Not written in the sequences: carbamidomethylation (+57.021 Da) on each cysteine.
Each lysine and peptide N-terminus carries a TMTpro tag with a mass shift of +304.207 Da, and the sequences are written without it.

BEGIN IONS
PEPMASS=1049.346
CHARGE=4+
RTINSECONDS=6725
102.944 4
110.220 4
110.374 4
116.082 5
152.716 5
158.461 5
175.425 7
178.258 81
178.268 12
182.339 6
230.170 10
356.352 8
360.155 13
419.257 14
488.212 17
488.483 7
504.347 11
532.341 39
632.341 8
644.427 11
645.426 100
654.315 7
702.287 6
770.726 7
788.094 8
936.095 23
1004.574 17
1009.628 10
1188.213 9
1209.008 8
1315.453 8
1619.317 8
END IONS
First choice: NIIPFDQMTIDDLNEIFPETKLDKK - high, 90%
Modifications: only the fixed ones
Monoisotopic mass: 4193.3440 Da
Bond coverage: 6 of 24
Protein match: ATP synthase peripheral stalk subunit d, mitochondrial (Atp5pd, Q9DCX2)
Position in protein: 124-148
Protein's organism: Mus musculus
Peak annotations:
ion	m/z
int(PFD)	360.155
b1	419.257
int(PFDQ)	488.212
a2	504.347
b2	532.341
b3	645.426
y8++	936.095
b6	1004.574
y9++	1009.628

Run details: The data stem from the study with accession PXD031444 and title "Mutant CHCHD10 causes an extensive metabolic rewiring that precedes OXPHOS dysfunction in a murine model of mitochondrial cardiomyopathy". Sample origin: Mus musculus. Experimental condition: material: heart. The protease used was trypsin. Note that the data were acquired on Orbitrap Fusion Lumos with HCD fragmentation.